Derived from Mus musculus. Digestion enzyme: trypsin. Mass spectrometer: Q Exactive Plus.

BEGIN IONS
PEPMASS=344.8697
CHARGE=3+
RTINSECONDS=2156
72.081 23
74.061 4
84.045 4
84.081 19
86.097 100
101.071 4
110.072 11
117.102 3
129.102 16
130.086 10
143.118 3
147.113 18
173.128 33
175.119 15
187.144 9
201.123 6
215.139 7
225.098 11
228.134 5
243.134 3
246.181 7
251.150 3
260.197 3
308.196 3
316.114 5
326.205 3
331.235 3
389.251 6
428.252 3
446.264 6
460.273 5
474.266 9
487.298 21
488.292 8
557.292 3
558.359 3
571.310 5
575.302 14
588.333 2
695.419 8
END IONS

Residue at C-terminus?
Lysine, i.e. K.

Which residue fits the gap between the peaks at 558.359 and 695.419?
The residue mass of histidine (H) is 137.059, which matches the gap of 137.060.

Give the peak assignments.
  147.113 y1 +K
  74.061 y1^2
  260.197 y2 +L
  558.359 y5 +LQG
  695.419 y6 +H
  201.123 b2 +LS
  129.102 y1-18
  130.086 y1-17
  428.252 y4-17
  173.128 a2
  225.098 internal SH
  251.150 internal HL
  84.045 imm Q-17
  84.081 imm K-17
  86.097 imm L/I
  101.071 imm Q
  110.072 imm H

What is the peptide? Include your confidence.
LSHHLQGLK
How sure: secure

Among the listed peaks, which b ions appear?
b2.